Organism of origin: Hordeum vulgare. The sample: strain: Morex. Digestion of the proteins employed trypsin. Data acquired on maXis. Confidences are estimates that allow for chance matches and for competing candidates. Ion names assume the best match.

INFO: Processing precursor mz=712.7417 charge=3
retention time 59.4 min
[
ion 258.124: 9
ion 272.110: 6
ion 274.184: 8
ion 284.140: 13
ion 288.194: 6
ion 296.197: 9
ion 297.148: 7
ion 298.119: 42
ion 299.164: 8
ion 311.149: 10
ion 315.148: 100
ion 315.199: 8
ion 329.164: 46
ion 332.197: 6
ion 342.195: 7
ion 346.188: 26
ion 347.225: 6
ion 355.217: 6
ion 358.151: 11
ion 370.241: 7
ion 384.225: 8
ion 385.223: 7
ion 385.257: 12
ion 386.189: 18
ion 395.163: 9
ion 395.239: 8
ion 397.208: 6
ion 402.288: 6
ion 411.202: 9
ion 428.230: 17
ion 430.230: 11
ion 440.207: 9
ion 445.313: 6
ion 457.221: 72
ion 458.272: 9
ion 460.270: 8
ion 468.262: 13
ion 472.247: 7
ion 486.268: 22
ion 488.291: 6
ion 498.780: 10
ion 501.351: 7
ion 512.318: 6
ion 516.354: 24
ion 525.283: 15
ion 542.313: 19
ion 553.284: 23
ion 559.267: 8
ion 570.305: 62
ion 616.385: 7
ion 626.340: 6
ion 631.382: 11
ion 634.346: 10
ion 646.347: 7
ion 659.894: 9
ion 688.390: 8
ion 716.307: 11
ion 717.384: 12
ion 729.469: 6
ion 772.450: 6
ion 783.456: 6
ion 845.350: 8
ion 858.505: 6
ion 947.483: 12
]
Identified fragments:
* 445.31 = y4
* 516.35 = y5
* 631.38 = y6
* 858.51 = y8
* 659.89 = y12^2
* 329.16 = b3
* 457.22 = b4
* 570.31 = b5
* 717.38 = b6
* 311.15 = b3-H2O
* 553.28 = b5-NH3
* 542.31 = a5
* 428.23 = int(WQI)
Likeliest peptide: AAWQIFTPLLHNIDAGKLK
Certainty: 0.99
Chemical formula: C101H158N26O25 | Theoretical neutral mass: 2135.1891 Da | Intensity explained: 35% | Bond coverage: 9 of 18 | Neutral mass: 2135.203 Da